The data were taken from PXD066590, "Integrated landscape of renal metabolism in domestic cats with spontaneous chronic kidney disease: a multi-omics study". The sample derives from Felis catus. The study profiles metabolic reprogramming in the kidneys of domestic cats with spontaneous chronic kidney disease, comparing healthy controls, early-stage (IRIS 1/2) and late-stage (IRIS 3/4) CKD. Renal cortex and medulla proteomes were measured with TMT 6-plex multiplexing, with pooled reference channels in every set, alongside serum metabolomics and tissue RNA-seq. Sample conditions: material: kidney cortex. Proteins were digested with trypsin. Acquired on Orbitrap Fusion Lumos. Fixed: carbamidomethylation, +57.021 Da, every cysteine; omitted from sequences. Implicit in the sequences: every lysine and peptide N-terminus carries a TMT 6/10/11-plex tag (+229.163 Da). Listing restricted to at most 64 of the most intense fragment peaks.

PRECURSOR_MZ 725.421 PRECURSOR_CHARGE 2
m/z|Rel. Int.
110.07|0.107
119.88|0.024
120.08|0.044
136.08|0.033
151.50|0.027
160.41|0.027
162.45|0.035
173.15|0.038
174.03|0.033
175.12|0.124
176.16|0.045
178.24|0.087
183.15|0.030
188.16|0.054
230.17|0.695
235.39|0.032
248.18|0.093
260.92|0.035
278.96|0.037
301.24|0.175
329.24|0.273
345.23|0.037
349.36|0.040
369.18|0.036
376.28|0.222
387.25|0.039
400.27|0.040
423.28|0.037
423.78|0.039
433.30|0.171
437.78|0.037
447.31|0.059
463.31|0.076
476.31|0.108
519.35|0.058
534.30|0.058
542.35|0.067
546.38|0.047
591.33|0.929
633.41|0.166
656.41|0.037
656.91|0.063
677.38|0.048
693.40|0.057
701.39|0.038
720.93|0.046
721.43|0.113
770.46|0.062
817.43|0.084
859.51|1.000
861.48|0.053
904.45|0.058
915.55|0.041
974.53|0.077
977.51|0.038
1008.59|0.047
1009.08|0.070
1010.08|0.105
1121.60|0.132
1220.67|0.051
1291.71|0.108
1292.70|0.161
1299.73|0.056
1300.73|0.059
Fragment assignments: 376.28 (y1 +K); 433.30 (y2 +G); 546.38 (y3 +L); 633.41 (y4 +S); 859.51 (y6 +PE); 974.53 (y7 +D); 1121.60 (y8 +F); 329.24 (b1 +V); 476.31 (b2 +F); 591.33 (b3 +D); 817.43 (b5 +PE); 904.45 (b6 +S); 301.24 (a1); 120.08 (imm(F)); 230.17 (whole tag)
Sequence: VFDPESLGK
P(correct): 0.99
Modified residues: only the fixed ones; Calculated monoisotopic mass: 1448.8281 Da; Backbone bonds with an ion: 7 of 8; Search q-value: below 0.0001; Organism: Felis catus; Observed mass: 1448.827 Da; Order taken from the database: P4-E5